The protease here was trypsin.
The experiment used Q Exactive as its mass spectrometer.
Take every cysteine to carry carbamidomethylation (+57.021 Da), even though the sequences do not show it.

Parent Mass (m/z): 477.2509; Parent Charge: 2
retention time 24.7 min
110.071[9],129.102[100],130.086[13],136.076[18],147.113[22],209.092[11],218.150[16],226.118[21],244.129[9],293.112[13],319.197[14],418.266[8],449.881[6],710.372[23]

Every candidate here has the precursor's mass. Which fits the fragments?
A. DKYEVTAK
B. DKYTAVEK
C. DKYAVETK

Candidate A, DKYEVTAK. Matching the b and y ions to the spectrum gives 6 for A, 3 for B and 3 for C.

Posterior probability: 0.99
Interpreted peaks: [(129.102, "y1-18"), (130.086, "y1-17"), (136.076, "immonium Y"), (147.113, "y1"), (218.150, "y2"), (226.118, "b2-18"), (244.129, "b2"), (293.112, "internal-YE"), (319.197, "y3"), (418.266, "y4"), (710.372, "y6")]